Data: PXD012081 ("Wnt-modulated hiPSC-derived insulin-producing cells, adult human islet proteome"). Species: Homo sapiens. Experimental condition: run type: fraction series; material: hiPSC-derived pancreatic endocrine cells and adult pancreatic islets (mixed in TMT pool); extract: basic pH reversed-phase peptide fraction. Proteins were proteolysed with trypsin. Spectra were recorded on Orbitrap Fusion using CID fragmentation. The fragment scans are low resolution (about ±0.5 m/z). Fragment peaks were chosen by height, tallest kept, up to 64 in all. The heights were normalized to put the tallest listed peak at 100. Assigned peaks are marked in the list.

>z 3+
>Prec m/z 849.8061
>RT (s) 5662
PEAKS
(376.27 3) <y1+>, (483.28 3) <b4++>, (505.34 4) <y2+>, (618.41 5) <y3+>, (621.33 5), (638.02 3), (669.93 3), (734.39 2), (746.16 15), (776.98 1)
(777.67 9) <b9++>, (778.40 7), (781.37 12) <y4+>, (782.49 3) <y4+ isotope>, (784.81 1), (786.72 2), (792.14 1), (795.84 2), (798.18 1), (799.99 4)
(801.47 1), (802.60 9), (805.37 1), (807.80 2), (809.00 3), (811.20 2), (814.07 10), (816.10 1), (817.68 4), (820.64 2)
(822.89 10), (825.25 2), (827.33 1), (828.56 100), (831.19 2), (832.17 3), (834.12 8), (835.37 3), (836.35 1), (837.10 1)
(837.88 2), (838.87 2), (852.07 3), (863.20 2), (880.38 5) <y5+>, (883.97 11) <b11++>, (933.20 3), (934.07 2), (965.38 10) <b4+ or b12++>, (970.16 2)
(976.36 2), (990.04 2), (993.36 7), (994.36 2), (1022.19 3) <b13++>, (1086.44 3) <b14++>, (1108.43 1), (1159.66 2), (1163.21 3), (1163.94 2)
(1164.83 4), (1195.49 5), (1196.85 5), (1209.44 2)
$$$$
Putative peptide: (tmt)-SYQK(tmt)PM(ox)ETDLVYIEK(tmt) (almost certain)
Mods: a TMT 6/10/11-plex tag on the N-terminus, a TMT 6/10/11-plex tag on K4, oxidation on M6 and a TMT 6/10/11-plex tag on K15 | Chemical formula: C107[13C]12H190N21[15N]3O34S | Theoretical neutral mass: 2546.3911 Da | Mass error: +2.1 ppm | Cleavages seen: 7 of 14 | Source protein: Protein Wnt-7b (WNT7B, P56706) | Location: 259-273 | Protein's organism: Homo sapiens | Residues whose order the peaks leave open: S1-K4, P5-D9